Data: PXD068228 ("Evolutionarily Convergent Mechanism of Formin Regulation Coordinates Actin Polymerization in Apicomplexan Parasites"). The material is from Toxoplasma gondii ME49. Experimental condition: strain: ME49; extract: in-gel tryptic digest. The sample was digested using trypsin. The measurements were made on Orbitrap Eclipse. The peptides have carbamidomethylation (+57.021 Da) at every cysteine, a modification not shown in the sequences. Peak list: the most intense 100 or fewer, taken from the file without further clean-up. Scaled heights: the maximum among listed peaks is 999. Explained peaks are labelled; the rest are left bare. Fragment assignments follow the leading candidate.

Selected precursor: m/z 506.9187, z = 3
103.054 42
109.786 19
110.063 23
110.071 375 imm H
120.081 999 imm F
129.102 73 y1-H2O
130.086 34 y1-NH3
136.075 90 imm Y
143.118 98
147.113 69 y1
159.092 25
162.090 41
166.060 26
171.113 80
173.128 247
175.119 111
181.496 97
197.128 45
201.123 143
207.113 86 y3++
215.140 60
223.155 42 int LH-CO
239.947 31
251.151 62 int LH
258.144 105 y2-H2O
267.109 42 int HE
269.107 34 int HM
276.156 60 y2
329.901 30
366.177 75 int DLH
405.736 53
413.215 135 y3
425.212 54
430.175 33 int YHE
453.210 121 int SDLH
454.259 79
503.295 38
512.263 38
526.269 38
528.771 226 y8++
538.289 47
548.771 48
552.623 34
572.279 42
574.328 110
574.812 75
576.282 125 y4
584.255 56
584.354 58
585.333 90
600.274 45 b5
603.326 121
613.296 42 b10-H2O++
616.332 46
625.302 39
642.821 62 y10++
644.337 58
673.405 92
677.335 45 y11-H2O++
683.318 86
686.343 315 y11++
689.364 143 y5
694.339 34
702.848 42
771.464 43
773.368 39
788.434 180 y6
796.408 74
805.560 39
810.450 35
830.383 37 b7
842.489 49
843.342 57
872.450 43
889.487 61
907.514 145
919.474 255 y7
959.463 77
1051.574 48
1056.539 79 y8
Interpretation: FSDLHMVLYHEK
How sure: confident, 99%
Mods: none | Molecular formula: C70H103N17O19S | Theoretical neutral mass: 1517.7337 Da | Precursor error: +0.4 ppm | Bonds covered: 10 of 11 | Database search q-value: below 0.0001 | Observed mass: 1517.734 Da